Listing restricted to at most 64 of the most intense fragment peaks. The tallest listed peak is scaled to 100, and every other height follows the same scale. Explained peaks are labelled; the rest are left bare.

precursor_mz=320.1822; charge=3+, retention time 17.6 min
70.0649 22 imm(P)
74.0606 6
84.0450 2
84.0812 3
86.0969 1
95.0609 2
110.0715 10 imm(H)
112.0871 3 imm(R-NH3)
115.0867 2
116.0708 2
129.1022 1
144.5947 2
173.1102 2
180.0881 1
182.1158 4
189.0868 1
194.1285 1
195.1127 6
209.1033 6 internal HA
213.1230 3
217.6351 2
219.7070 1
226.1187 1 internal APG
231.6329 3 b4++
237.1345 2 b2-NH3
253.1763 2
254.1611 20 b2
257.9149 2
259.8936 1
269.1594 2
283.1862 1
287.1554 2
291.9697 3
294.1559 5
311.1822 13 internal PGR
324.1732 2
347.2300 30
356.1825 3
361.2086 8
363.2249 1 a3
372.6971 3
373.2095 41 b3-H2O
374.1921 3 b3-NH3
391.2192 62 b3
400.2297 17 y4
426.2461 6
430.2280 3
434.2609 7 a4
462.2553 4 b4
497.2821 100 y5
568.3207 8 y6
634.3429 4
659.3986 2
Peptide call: RPHAPGRPA
Probability: 0.99
Modified residues: none | Chemical formula: C41H67N17O10 | Calculated mass: 957.5257 Da | Error: -0.9 ppm | Source protein: 2-(3-amino-3-carboxypropyl)histidine synthase subunit 1 (DPH1, Q9BZG8) | Organism: Homo sapiens | Residues whose order the peaks leave open: R1-P2, G6-A9

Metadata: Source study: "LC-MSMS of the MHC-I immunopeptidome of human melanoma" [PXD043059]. The sample analysed here came from Homo sapiens. Sample details: extract: MHC class I immunoprecipitated peptides. These peptides were analyzed without prior protease digestion. The instrument in this experiment was orbitrap.